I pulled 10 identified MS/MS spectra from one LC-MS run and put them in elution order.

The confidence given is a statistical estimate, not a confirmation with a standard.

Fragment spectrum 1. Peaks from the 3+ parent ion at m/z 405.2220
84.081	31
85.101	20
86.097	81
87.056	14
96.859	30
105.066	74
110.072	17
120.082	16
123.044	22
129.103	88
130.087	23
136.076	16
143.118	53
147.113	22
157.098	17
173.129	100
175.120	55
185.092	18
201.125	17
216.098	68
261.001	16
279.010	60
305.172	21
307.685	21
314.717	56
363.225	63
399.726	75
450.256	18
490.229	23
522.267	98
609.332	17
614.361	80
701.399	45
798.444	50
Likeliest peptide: SQVTPSPDRVK - 0.99
Peak labels: 84.081 -> immonium K-NH3; 129.103 -> y(1)-H2O; 130.087 -> y(1)-NH3; 147.113 -> y(1); 216.098 -> b(2); 307.685 -> y(5)++; 399.726 -> y(7)++; 450.256 -> y(8)++; 614.361 -> y(5); 701.399 -> y(6); 798.444 -> y(7)

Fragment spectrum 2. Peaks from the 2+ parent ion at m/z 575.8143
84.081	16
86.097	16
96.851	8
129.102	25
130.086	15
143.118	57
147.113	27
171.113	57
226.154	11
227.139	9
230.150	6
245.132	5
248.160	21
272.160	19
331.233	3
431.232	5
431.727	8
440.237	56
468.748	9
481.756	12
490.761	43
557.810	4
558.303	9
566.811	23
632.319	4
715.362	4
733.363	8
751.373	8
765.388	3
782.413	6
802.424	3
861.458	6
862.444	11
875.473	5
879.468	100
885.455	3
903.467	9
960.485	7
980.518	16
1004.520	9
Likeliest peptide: GLTPNRYTTK - 0.99
Peak labels: 84.081 -> immonium K-NH3; 86.097 -> immonium L/I; 129.102 -> y(1)-H2O; 130.086 -> y(1)-NH3; 143.118 -> a(2); 147.113 -> y(1); 171.113 -> b(2); 230.150 -> y(2)-H2O; 248.160 -> y(2); 272.160 -> b(3); 431.232 -> y(7)-H2O++; 431.727 -> y(7)-NH3++; 440.237 -> y(7)++; 481.756 -> y(8)-H2O++; 490.761 -> y(8)++; 566.811 -> p-H2O++; 632.319 -> internal-PNRYT; 733.363 -> internal-PNRYTT; 765.388 -> y(6)-NH3; 782.413 -> y(6); 802.424 -> b(7); 861.458 -> y(7)-H2O; 862.444 -> y(7)-NH3; 875.473 -> a(8); 879.468 -> y(7); 885.455 -> b(8)-H2O; 903.467 -> b(8); 980.518 -> y(8); 1004.520 -> b(9)

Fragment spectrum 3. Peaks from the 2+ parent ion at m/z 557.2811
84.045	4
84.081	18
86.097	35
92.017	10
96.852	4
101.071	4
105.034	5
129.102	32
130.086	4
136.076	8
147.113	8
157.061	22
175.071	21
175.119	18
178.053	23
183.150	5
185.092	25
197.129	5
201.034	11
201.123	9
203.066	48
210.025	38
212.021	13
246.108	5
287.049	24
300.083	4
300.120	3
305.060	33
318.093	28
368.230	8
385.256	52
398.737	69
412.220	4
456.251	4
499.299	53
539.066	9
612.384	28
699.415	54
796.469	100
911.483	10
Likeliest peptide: SDDPSLNPIR - 0.99
Peak labels: 86.097 -> immonium L/I; 175.071 -> a(2); 175.119 -> y(1); 185.092 -> internal-PS; 201.123 -> internal-SL; 203.066 -> b(2); 300.083 -> b(3)-H2O; 300.120 -> internal-DPS; 318.093 -> b(3); 368.230 -> y(3)-NH3; 385.256 -> y(3); 398.737 -> y(7)++; 412.220 -> internal-PSLN; 456.251 -> y(8)++; 499.299 -> y(4); 612.384 -> y(5); 699.415 -> y(6); 796.469 -> y(7)

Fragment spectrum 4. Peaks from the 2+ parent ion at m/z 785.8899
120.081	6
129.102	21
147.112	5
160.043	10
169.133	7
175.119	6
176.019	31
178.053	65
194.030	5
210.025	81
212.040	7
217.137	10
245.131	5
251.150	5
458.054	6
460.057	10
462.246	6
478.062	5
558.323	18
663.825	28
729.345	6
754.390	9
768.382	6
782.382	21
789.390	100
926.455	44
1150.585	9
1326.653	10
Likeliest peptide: LMTGELHPTEGMVR - 0.90
Peak labels: 175.119 -> y(1); 217.137 -> a(2); 245.131 -> b(2); 251.150 -> internal-LH; 462.246 -> y(4); 663.825 -> y(12)++; 729.345 -> y(13)++; 754.390 -> a(7); 782.382 -> b(7); 789.390 -> y(7); 926.455 -> y(8); 1326.653 -> y(12)

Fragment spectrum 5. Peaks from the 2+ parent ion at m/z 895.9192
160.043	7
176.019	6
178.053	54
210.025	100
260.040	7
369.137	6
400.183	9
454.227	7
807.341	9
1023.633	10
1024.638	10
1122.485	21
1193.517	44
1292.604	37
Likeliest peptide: LGNDVVASEVSMQDGNR - 0.90
Peak labels: 400.183 -> b(4); 807.341 -> y(7); 1122.485 -> y(10); 1193.517 -> y(11)

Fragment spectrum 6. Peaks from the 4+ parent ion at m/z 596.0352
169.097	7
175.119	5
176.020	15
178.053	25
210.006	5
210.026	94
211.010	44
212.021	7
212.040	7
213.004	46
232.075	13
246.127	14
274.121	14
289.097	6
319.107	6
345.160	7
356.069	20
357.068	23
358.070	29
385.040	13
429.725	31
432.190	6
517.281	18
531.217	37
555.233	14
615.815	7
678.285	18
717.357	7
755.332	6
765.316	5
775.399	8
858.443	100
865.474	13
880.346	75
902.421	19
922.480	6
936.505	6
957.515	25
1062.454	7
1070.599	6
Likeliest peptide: RGSDDFSDLSAC(+57.02)IVPNESAGKR - 0.90
Peak labels: 175.119 -> y(1); 319.107 -> internal-SAC(+57.02); 345.160 -> internal-AC(+57.02)I; 429.725 -> y(8)++; 432.190 -> internal-LSAC(+57.02); 531.217 -> b(5); 615.815 -> y(11)++; 678.285 -> b(6); 765.316 -> b(7); 858.443 -> y(8); 880.346 -> b(8); 957.515 -> y(9); 1062.454 -> b(10)-H2O; 1070.599 -> y(10)

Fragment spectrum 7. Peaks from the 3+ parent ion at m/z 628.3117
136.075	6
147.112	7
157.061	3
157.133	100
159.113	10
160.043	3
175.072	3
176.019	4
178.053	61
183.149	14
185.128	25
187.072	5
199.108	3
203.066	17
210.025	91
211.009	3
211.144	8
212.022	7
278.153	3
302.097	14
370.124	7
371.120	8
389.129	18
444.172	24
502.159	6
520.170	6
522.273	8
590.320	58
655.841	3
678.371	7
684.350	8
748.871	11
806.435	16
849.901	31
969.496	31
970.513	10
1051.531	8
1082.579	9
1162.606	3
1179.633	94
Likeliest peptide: AISDEGMPIYQRPFMK - 0.99
Peak labels: 136.075 -> immonium Y; 147.112 -> y(1); 157.133 -> a(2); 175.072 -> internal-SD-CO; 183.149 -> internal-PI-CO; 185.128 -> b(2); 187.072 -> internal-EG; 203.066 -> internal-SD; 211.144 -> internal-PI; 278.153 -> y(2); 302.097 -> internal-DEG; 389.129 -> internal-SDEG; 522.273 -> y(4); 590.320 -> y(9)++; 655.841 -> y(10)++; 678.371 -> y(5); 684.350 -> y(11)++; 748.871 -> y(12)++; 806.435 -> y(6); 849.901 -> y(14)++; 969.496 -> y(7); 1082.579 -> y(8); 1162.606 -> y(9)-NH3; 1179.633 -> y(9)

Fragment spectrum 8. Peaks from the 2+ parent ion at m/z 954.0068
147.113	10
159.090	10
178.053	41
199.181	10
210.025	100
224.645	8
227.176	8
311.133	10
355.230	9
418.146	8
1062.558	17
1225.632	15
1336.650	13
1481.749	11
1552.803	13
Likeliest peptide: LLQAQQYSDTEAVTLVK - 0.90
Peak labels: 147.113 -> y(1); 199.181 -> a(2); 227.176 -> b(2); 355.230 -> b(3); 1225.632 -> y(11); 1481.749 -> y(13)

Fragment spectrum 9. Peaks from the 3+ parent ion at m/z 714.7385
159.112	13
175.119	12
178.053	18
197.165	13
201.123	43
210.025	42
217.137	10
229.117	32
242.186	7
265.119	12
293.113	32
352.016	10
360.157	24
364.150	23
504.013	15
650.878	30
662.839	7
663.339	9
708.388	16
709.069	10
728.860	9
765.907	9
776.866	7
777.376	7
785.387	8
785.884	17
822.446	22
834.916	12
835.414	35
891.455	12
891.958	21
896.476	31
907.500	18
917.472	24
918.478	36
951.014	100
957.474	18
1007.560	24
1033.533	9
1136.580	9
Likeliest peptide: KISGILDDGSVGFRQPLLAR - 0.90
Peak labels: 175.119 -> y(1); 242.186 -> b(2); 650.878 -> y(12)++; 708.388 -> y(13)++; 709.069 -> p-NH3+++; 765.907 -> y(14)++; 822.446 -> y(15)++; 907.500 -> y(17)++; 951.014 -> y(18)++; 1007.560 -> y(19)++

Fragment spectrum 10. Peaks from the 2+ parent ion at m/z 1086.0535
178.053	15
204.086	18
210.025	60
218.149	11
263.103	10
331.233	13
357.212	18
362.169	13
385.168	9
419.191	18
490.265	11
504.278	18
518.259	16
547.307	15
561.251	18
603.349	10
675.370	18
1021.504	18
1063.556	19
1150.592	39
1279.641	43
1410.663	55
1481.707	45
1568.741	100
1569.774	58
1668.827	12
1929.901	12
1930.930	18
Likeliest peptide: LKDFVSAMESSSTIQSEIAK - 0.99
Peak labels: 218.149 -> y(2); 263.103 -> internal-DF; 331.233 -> y(3); 357.212 -> b(3); 362.169 -> internal-DFV; 490.265 -> internal-KDFV; 504.278 -> b(4); 547.307 -> y(5); 603.349 -> b(5); 675.370 -> y(6); 1021.504 -> b(9); 1063.556 -> y(10); 1150.592 -> y(11); 1279.641 -> y(12); 1410.663 -> y(13); 1481.707 -> y(14); 1568.741 -> y(15); 1929.901 -> y(18)

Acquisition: The sample was obtained from Arabidopsis thaliana. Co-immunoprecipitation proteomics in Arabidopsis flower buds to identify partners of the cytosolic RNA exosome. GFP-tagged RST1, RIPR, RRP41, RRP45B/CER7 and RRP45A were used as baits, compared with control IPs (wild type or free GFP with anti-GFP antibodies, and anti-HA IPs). Enzyme used for proteolysis: trypsin. Acquisition instrument: Q Exactive.